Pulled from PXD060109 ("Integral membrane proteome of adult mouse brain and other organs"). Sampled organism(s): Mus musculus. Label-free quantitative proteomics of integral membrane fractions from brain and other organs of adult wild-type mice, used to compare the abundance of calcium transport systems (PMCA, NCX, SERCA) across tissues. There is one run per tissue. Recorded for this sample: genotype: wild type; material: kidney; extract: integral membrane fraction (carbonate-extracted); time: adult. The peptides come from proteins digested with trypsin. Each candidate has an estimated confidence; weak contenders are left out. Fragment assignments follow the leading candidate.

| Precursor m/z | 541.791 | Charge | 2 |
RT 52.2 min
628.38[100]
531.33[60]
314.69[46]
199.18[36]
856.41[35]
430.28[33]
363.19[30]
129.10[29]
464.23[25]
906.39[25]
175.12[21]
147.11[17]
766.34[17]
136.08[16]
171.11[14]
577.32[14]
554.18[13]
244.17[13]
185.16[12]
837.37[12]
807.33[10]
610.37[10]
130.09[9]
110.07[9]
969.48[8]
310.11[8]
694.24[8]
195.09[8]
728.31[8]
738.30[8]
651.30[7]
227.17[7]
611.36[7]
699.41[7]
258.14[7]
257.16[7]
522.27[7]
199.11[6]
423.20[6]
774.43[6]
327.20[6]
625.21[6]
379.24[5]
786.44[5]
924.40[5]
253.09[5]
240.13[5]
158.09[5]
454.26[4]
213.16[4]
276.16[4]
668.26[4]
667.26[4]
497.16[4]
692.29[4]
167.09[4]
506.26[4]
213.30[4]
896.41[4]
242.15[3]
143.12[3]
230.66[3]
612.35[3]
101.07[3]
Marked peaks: 147.11: y1+ | 276.16: y2+ | 363.19: y3+ | 464.23: y4+ | 577.32: y5+ | 728.31: y6+ | 856.41: y7+ | 969.48: y8+ | 227.17: b2+ | 506.26: b4+ | 129.10: y1-H2O+ | 130.09: y1-NH3+ | 258.14: y2-H2O+ | 199.18: a2+
Sequences that fit:
1. IIKC[Trioxidation]LTSEK - 90%
Modifications: trioxidation on C4
Molecular formula: C45H83N11O17S
Matched intensity: 28%
Bonds covered: 8 of 8
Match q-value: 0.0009
Species: Mus musculus
Measured neutral mass: 1081.567 Da
Stretches of unproven order: none